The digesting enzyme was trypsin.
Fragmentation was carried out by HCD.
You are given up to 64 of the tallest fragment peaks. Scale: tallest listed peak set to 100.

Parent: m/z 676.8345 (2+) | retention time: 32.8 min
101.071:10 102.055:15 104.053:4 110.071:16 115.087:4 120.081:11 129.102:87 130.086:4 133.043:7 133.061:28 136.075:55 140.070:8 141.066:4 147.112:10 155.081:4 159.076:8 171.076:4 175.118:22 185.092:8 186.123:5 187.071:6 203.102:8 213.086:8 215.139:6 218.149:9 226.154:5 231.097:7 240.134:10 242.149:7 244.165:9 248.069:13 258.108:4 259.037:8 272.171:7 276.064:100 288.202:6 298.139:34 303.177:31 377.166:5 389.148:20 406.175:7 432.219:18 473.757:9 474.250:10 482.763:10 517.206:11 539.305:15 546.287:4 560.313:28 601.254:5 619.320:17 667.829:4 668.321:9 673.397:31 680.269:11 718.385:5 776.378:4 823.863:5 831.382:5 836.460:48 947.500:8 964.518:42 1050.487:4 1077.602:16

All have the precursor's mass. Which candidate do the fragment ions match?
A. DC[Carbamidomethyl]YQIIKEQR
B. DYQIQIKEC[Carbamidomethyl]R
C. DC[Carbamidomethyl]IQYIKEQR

Option C, DC[Carbamidomethyl]IQYIKEQR. Series b and y, matched ions: 11 for A, 3 for B and 16 for C.

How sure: confident
Peak identities: b2 = 276.064, immonium Y = 136.075, y6 = 836.460, y7 = 964.518, y2 = 303.177, y5 = 673.397, y4 = 560.313, y1 = 175.118, b3 = 389.148, y3 = 432.219, y9++ = 619.320, y8 = 1077.602, immonium E = 102.055, y8++ = 539.305, a2 = 248.069, b5 = 680.269, b4 = 517.206, immonium Q = 101.071, y7++ = 482.763, y7-NH3++ = 474.250, precursor-NH3++ = 668.321, y7-H2O++ = 473.757, y7-NH3 = 947.500, immonium C(cam) = 133.043, int. IQ = 242.149, int. EQ = 258.108, b8 = 1050.487, precursor-H2O++ = 667.829